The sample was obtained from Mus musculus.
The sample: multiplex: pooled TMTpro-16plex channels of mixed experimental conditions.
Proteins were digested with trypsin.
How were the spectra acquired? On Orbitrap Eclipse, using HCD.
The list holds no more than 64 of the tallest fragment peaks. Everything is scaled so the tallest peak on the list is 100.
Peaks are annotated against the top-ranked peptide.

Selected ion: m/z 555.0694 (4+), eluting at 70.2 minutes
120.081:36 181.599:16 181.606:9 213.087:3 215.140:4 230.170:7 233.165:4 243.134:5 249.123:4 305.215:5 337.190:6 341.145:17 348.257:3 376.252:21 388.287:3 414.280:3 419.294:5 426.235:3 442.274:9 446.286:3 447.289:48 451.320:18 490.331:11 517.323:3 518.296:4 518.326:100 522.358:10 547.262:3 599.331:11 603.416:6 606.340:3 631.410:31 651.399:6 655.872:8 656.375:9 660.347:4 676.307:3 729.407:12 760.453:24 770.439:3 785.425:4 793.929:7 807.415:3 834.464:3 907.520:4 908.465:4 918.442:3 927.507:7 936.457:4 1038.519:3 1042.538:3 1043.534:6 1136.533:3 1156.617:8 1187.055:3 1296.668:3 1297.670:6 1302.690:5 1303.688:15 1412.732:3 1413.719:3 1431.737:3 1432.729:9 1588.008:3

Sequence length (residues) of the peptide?
A total of 14 residues.

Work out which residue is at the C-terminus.
That is lysine (K).

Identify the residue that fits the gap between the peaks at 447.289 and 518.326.
The two peaks differ by 71.037; this matches alanine (A), residue mass 71.037.

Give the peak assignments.
451.320 y1+ +K(+304.21); 522.358 y2+ +A; 651.399 y3+ +E; 927.507 y5+ +FE; 599.331 y7++ +NR; 655.872 y8++ +L; 729.407 y9++ +F; 793.929 y10++ +E; 376.252 b1+ +(+304.21)-A; 447.289 b2+ +A; 518.326 b3+ +A; 631.410 b4+ +L; 760.453 b5+ +E; 907.520 b6+ +F; 348.257 a1+; 419.294 a2+; 490.331 a3+; 603.416 a4+; 215.140 LE-CO internal; 243.134 LE internal; 547.262 NRFE internal; 120.081 imm F; 305.215 intact tag; 656.375 y8++ iso1

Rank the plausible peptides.
(+304.21)-AAALEFLNRFEEAK(+304.21), probability 99%

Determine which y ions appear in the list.
y1, y2, y3, y5, y7, y8, y9 and y10.